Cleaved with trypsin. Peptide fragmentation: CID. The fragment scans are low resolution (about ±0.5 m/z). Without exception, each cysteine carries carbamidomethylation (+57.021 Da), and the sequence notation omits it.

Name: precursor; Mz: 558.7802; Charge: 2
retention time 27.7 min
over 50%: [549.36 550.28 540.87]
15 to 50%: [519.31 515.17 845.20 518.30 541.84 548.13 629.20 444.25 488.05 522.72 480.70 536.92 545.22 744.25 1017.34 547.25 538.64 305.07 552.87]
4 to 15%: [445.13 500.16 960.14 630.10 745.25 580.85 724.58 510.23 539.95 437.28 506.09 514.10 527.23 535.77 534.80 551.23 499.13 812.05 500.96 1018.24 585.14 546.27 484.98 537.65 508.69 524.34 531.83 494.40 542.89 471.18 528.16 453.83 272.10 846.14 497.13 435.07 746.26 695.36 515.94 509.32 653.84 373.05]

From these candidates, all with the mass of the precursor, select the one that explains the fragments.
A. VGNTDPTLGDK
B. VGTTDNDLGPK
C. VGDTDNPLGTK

Answer: C
The b and y ion matches total 8 for A, 4 for B and 13 for C.

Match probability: 99%
What each peak is: precursor-H2O^2 549.36, y5 515.17, y8 845.20, y6 629.20, b5 488.05, y9^2 480.70, y7 744.25, y10 1017.34, y3 305.07, y10+i 1018.24, b3 272.10, y8+i 846.14, y5-H2O 497.13, y10^2 509.32, b4 373.05